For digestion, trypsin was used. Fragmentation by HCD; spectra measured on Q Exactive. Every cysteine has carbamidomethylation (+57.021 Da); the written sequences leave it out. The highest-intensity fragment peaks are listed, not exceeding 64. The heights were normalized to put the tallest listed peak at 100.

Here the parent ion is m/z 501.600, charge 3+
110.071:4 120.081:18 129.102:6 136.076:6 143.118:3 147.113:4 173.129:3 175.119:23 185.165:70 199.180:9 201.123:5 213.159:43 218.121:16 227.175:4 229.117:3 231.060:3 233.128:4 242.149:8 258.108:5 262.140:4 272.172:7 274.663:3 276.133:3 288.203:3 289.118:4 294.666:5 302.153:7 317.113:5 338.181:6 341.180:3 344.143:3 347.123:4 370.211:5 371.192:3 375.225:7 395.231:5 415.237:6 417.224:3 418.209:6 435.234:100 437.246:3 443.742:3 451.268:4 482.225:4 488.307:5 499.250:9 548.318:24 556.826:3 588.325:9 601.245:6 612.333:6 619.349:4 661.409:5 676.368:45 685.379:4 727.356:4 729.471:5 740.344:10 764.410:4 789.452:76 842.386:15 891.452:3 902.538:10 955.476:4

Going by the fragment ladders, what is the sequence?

Precursor m/z 501.600 at 3+ works out to 1501.778 Da neutral mass.

Stepping through the y ions from the C-terminus, beginning from water plus a proton (19.018):
y1 175.119: +156.101 = R
y2 338.181: +163.062 = Y
y3 435.234: +97.053 = P
y4 548.318: +113.084 = L/I
y5 661.409: +113.091 = L/I
y7 891.452: +230.043 = tentatively D + D
Gap from the last y ion to MH+: 611.33 = a stretch of undetermined residues

b ladder (N-terminus first), start = proton (1.007):
b2 242.149: +241.142 = possibly L/I + Q
b3 370.211: +128.062 = Q
b4 499.250: +129.039 = E
b5 612.333: +113.083 = L/I
b6 727.356: +115.023 = D
b7 842.386: +115.030 = D
b8 955.476: +113.090 = L/I

Sequence with mass gaps: [gap 241.142]QELDDLLPYR. Any L could be I.

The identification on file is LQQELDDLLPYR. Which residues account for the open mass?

LQ weighs 241.143, for the gap of 241.142.
Peptide mass: 1501.778 Da (calculated).

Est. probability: 99%
Annotation: 175.119: y1 | 338.181: y2 | 435.234: y3 | 218.121: y3^2 | 548.318: y4 | 274.663: y4^2 | 661.409: y5 | 891.452: y7 | 242.149: b2 | 370.211: b3 | 499.250: b4 | 612.333: b5 | 727.356: b6 | 842.386: b7 | 955.476: b8 | 417.224: y3-18 | 418.209: y3-17 | 482.225: b4-17 | 344.143: int. LDD | 371.192: int. QEL | 136.076: imm Y
Probable second peptide in the scan: VLIGMLLDK [z=2] - 147.113: y1 | 213.159: b2 | 262.140: y2 | 375.225: y3 | 488.307: y4 | 619.349: y5 | 676.368: y6 | 789.452: y7 | 902.538: y8